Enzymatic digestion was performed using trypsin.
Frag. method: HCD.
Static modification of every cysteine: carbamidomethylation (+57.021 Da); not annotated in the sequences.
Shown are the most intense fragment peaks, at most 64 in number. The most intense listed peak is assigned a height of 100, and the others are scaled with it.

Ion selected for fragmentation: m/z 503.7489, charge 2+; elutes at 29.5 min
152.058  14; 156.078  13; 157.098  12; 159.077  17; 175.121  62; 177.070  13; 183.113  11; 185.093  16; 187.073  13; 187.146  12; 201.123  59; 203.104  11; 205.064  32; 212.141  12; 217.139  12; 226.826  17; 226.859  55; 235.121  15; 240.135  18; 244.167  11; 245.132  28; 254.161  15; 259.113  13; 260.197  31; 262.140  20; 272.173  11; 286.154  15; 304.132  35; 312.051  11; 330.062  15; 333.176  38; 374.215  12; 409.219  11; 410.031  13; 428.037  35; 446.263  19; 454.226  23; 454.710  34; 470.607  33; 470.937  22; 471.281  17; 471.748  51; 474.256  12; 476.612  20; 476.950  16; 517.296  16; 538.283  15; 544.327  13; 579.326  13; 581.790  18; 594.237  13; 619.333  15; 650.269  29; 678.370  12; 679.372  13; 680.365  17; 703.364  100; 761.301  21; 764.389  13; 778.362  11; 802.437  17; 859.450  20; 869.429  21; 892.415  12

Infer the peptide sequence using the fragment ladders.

Taking the precursor at m/z 503.7489 with its charge of 2+, we get a neutral mass of 1005.483 Da.

Reading from the C-terminal end, the y series starts at water plus a proton (19.018):
y2 262.140: +243.122 = perhaps D + K, or R + S (order unknown)
y3 333.176: +71.036 = A
y4 446.263: +113.087 = L/I
y5 517.296: +71.033 = A
y(n) 703.364: +186.068 = perhaps W, or A + D, or E + G (order unknown)
y(n) 802.437: +99.073 = V
y(n) 859.450: +57.013 = G
How far from the last y ion to MH+? 147.04 = M(+15.99)

We read the b series from the N-terminus, starting from a proton (1.007):
b2 205.064: +204.057 = perhaps G + M(+15.99) (order unknown)
b3 304.132: +99.068 = V

The steps fix M(+15.99)GV[gap 186.068]ALA[gap 243.122], where a mass stands for residues that they leave open. Mass does not tell L from I, so L stands for either.

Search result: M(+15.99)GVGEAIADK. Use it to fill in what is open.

Gap 186.068 -> GE (186.064)
Gap 243.122 -> DK (243.122)
The whole peptide comes to 1005.480 Da, against 1005.483 measured.

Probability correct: 99%
Assignments:
703.364	y7
471.748	precursor-CH4SO 2+
333.176	y3
304.132	b3
205.064	b2
262.140	y2
859.450	y9
446.263	y4
240.135	b3-CH4SO
802.437	y8
517.296	y5
177.070	a2